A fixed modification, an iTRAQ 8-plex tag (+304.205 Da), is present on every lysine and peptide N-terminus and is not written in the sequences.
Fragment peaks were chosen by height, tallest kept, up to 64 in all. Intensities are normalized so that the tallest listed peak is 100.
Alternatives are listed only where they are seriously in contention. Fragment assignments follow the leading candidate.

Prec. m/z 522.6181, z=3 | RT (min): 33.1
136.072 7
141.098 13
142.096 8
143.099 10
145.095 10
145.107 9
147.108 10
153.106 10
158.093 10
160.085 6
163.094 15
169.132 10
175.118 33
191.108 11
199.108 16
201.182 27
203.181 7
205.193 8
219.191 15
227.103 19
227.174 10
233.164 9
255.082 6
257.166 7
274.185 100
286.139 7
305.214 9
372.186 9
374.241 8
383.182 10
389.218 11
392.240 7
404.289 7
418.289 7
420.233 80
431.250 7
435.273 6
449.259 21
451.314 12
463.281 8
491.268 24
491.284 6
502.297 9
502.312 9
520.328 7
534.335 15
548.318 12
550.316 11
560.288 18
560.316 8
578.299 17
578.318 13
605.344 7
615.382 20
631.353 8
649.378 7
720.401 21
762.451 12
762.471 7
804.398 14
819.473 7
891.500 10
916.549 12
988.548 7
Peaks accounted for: 158.093 [y1-NH3]; 175.118 [y1]; 199.108 [int PE-CO]; 227.103 [int PE]; 227.174 [int LL]; 274.185 [y2]; 305.214 [intact tag]; 372.186 [y3-NH3]; 374.241 [int FLL]; 389.218 [y3]; 392.240 [a1]; 420.233 [b1]; 463.281 [a2]; 491.284 [b2]; 502.297 [y4]; 550.316 [a3]; 560.288 [b3-H2O]; 578.318 [b3]; 615.382 [y5]; 762.451 [y6]; 804.398 [b5]; 891.500 [y7]; 988.548 [y8]
Match: DASPEFLLDVR - 0.99
PTMs: only the fixed ones; Elemental formula: C63[13C]7H112N17[15N]O22; Monoisotopic mass: 1564.8404 Da; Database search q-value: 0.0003; Species: Thermococcus eurythermalis; Residues the ladder does not order: none

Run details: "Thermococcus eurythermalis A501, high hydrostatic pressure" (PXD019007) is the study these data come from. Origin (species): Thermococcus eurythermalis. Quantitative proteomics of the hyperthermophilic, piezophilic archaeon Thermococcus eurythermalis A501 under extreme stresses, here high hydrostatic pressure. Cells grown at 40 MPa (at 85°C and 95°C) were compared with the optimal condition (85°C, pH 7, 2.3% NaCl, 10 MPa), using quadruplicate cultures and 8-plex iTRAQ labelling. Conditions of this sample: strain: A501; material: cells; medium: Thermococcales rich medium; genome: CP008887-CP008888. Protease: trypsin. Data were collected on TripleTOF 5600.